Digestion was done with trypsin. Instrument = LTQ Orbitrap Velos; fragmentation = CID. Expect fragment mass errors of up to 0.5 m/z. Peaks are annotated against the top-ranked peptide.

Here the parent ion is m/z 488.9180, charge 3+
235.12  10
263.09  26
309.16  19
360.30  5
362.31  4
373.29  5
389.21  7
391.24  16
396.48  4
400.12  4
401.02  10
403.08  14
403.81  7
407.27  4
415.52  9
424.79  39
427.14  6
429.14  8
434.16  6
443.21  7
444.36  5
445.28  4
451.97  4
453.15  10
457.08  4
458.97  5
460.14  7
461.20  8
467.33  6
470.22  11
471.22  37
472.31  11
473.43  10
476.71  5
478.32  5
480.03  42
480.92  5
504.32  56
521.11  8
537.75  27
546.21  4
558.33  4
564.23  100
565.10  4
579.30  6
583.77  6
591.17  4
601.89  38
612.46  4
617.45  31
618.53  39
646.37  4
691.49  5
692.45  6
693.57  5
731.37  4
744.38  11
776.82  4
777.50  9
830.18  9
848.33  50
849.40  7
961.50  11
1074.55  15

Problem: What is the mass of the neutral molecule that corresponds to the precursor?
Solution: Using (m/z − 1.00728) × 3, the mass is 1463.732 Da.

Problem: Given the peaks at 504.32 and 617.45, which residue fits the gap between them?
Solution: Gap 113.13: leucine or isoleucine (L/I), residue mass 113.08.

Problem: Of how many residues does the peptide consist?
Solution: It contains 14 residues.

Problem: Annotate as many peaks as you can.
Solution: y2 +PF at 263.09 | y3 +K at 391.24 | y4 +L at 504.32 | y5 +I at 617.45 | y5^2+ at 309.16 | b6 at 591.17 | b8^2+ +EG at 389.21 | b9 +A at 848.33 | b9^2+ at 424.79 | b10 +I at 961.50 | b11 +L at 1074.55 | b11^2+ at 537.75 | b12^2+ +K at 601.89 | b9 isotope at 849.40

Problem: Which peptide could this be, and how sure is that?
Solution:
  MVSSADEGAILKPF (firm, 99%)

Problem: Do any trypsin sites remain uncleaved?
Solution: Missed cleavages: none.